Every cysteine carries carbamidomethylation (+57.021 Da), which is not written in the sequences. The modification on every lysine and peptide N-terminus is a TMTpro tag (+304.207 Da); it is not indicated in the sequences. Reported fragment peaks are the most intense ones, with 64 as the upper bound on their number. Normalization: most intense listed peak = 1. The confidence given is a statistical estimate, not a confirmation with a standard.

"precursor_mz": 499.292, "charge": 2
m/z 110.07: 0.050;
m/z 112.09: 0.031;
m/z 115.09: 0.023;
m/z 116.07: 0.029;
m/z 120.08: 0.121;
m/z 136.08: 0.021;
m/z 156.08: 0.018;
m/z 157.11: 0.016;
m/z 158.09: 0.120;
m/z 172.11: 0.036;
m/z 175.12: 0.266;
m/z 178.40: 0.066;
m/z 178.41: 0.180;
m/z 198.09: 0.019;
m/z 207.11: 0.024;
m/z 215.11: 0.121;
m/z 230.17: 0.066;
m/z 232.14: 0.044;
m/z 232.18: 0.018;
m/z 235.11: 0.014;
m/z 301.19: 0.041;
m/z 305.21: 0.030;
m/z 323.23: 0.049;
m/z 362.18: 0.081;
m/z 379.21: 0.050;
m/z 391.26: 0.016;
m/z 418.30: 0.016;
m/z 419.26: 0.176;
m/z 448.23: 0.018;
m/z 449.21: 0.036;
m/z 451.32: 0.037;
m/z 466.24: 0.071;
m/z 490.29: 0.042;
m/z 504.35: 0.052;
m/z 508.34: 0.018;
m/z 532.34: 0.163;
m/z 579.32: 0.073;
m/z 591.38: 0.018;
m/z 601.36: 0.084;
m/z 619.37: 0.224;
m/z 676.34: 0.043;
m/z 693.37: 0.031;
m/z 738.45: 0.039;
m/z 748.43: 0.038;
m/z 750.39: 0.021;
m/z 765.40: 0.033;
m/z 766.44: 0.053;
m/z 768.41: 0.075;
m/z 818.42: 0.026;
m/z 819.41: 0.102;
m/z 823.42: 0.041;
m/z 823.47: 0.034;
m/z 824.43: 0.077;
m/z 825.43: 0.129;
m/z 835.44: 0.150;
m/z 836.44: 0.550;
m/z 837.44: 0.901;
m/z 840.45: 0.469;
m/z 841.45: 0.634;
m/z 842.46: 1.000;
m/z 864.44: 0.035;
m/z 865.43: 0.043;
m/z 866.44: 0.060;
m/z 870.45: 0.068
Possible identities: {"GGISFGR": "secure, 99%"}
Mods: only the fixed ones
Share of listed intensity explained: 28%
Backbone bonds with an ion: 5 of 6
Precursor neutral mass: 996.569 Da
Order not shown by the fragments: G1-G2
Fragment assignments:
175.12 → y1
232.14 → y2
379.21 → y3
466.24 → y4
579.32 → y5
419.26 → b2
532.34 → b3
619.37 → b4
766.44 → b5
823.47 → b6
157.11 → y1-18
158.09 → y1-17
215.11 → y2-17
362.18 → y3-17
448.23 → y4-18
449.21 → y4-17
601.36 → b4-18
748.43 → b5-18
391.26 → a2
504.35 → a3
591.38 → a4
738.45 → a5
490.29 → precursor-18(2+)
112.09 → immonium R-17
120.08 → immonium F
305.21 → intact tag

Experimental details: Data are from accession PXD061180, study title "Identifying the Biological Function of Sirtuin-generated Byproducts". Sample from Homo sapiens. The sample: strain: HCT116; material: cell lysate; extract: soluble fraction after 48-58 °C heat gradient; multiplexed treatments: water control, O-acetyl-ADP-ribose, ADP-ribose, nicotinamide, NAD, AMP (1 mM each). Proteolysis: trypsin. Spectra were acquired by HCD fragmentation; the instrument was Orbitrap Fusion Lumos.